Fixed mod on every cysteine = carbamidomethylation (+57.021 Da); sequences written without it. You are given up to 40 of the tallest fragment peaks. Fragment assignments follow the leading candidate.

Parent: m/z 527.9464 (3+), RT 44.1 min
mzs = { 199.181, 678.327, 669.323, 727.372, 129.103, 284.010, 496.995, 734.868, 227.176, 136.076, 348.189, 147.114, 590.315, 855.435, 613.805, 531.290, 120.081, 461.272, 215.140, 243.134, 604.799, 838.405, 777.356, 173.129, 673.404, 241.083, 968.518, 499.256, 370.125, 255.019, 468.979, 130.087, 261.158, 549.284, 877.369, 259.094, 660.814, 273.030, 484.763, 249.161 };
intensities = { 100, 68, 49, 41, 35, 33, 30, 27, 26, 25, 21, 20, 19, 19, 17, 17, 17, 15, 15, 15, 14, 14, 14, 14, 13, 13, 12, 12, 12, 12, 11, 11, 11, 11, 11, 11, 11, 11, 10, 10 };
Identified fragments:
m/z 147.114: y1
m/z 261.158: y2
m/z 348.189: y3
m/z 461.272: y4
m/z 590.315: y5
m/z 727.372: y6
m/z 968.518: y8
m/z 484.763: y8^2
m/z 549.284: y9^2
m/z 613.805: y10^2
m/z 678.327: y11^2
m/z 734.868: y12^2
m/z 227.176: b2
m/z 129.103: y1-H2O
m/z 130.087: y1-NH3
m/z 604.799: y10-H2O^2
m/z 669.323: y11-H2O^2
m/z 199.181: a2
m/z 215.140: int. LE-CO
m/z 241.083: int. EE-H2O
m/z 243.134: int. LE
m/z 259.094: int. EE
Peptide matches: {"LLEEQ(deam)LQHEISNK": "99%"}
Modified residues: deamidation on Q5
Elemental formula: C68H112N18O25
Calculated mass: 1580.8046 Da
Precursor mass error: +8.1 ppm
Intensity explained: 66%
Backbone bonds with an ion: 11 of 12
Species: Homo sapiens

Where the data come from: The sample derives from Homo sapiens. enzyme=trypsin. Which fragmentation method? HCD.